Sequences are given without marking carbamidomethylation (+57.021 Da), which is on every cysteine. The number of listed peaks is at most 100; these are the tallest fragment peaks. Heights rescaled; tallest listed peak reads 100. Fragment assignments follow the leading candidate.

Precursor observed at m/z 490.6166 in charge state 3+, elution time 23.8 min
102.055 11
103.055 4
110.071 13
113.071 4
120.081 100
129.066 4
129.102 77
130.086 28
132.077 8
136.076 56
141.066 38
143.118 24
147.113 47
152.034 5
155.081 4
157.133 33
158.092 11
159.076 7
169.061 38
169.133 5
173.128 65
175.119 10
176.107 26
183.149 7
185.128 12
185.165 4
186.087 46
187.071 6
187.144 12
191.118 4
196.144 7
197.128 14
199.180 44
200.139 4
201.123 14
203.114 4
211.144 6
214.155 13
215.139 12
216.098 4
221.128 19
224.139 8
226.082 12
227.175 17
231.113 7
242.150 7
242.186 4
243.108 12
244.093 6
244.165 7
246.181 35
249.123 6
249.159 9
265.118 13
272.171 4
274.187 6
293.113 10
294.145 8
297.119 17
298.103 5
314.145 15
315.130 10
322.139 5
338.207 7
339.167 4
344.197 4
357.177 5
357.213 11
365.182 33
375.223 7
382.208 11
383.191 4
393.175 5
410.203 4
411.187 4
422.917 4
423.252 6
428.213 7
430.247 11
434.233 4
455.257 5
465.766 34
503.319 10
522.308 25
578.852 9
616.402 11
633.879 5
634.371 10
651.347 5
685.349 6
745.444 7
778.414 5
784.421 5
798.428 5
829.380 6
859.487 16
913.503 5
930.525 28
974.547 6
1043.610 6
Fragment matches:
147.113 → y1
246.181 → y2
375.223 → y3
503.319 → y4
616.402 → y5
745.444 → y6
859.487 → y7
430.247 → y7++
930.525 → y8
465.766 → y8++
1043.610 → y9
522.308 → y9++
578.852 → y10++
186.087 → b2
314.145 → b3
129.102 → y1-H2O
130.086 → y1-NH3
357.213 → y3-H2O
913.503 → y8-NH3
633.879 → y11-H2O++
634.371 → y11-NH3++
169.061 → b2-NH3
297.119 → b3-NH3
410.203 → b4-NH3
158.092 → a2
315.130 → int. ANE
339.167 → int. NEL-H2O
357.177 → int. NEL
428.213 → int. IANE
102.055 → E immonium
Matches:
#1 ANQLIANELKEVK	confident, 99%
Modifications: none; Molecular formula: C64H112N18O21; Calculated monoisotopic mass: 1468.8249 Da; Precursor mass error: +2.1 ppm; Matched intensity: 39%; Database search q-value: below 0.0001; Source protein: Phosphoglucomutase (pgm, B6EHM4); Protein positions: 177-189; Species: Aliivibrio salmonicida; Measured neutral mass: 1468.828 Da; Order not fixed by the main ion series: A1-N2

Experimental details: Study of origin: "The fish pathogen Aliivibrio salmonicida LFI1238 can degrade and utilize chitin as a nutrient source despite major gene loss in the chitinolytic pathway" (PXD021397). The sample under study is from Aliivibrio salmonicida LFI1238. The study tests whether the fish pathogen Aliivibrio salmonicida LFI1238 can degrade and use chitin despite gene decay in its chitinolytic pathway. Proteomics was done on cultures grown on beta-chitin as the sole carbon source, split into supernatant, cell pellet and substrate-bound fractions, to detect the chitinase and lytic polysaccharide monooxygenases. The sample: strain: LFI1238; medium: minimal medium with 1% beta-chitin as sole carbon source; time: mid-exponential phase. Digestion enzyme: trypsin. MS instrument: Q Exactive | fragmentation: HCD.